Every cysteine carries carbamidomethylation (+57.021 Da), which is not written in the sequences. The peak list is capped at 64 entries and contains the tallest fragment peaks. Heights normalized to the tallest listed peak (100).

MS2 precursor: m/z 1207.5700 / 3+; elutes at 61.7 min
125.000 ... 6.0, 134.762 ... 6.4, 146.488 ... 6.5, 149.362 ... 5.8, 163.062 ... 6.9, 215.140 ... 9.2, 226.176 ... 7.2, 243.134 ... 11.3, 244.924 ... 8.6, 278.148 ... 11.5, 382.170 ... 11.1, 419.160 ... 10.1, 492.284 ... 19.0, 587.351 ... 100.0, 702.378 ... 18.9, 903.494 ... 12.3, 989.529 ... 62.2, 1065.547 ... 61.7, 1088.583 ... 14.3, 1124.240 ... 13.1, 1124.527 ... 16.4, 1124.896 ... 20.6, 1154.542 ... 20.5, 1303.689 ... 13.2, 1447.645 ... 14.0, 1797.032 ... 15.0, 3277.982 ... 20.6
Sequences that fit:
* LTCSVPWACEQ[Deamidated]GTPPTITWMGASVSSLDPTITR - 35%
* LTCSVPWACEQGTPPTITWMGASVSSLDPTITR selected as M+1 - 25%
* none of these - 40%
A deamidated peptide is hard to tell from a heavier isotope of the unmodified one.
Neutral mass: 3619.688 Da
Peak identities (top candidate):
mz,ion
215.14,b2
587.35,y5
702.38,y6
989.53,y9
1065.55,y20^2+
1088.58,y10
1303.69,y13

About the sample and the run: organism=Homo sapiens. Fragmentation was done with HCD.